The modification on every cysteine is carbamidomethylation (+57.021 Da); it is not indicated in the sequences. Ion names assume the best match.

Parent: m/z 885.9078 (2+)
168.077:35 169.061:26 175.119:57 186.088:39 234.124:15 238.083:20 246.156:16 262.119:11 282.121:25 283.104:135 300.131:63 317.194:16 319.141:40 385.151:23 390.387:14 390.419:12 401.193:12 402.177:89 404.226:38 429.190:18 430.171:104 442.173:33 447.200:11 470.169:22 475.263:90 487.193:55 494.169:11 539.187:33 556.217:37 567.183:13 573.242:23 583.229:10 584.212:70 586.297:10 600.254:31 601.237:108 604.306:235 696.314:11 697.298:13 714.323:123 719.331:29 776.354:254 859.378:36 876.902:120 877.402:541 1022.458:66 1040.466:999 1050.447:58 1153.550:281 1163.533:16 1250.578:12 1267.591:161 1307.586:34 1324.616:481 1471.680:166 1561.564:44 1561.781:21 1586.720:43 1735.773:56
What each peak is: {"y1": 175.119, "y2": 246.156, "y3": 317.194, "y4": 404.226, "y5": 475.263, "y6": 604.306, "y7": 719.331, "y8": 776.354, "y9": 877.402, "y10": 1040.466, "y11": 1153.550, "y12": 1267.591, "y13": 1324.616, "y14": 1471.680, "b2": 186.088, "b3": 300.131, "b4": 447.200, "y6-H2O": 586.297, "y10-H2O": 1022.458, "y13-NH3": 1307.586, "b2-H2O": 168.077, "b2-NH3": 169.061, "b3-H2O": 282.121, "b3-NH3": 283.104, "b4-H2O": 429.190, "b4-NH3": 430.171, "b5-NH3": 487.193, "b6-H2O": 600.254, "b6-NH3": 601.237, "b7-NH3": 714.323, "parent-H2O²⁺": 876.902, "int. NF-CO": 234.124, "int. NF": 262.119, "int. GNF": 319.141}
Call: QGNFGNIYTGDEASAAR (near certain)
Modified residues: none | Chemical formula: C74H111N23O28 | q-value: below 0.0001

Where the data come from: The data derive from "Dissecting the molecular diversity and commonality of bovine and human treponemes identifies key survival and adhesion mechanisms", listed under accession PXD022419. Sample details: organism: Treponema phagedenis; material: cell pellet. Protein cleavage by trypsin. Data were collected on Q Exactive.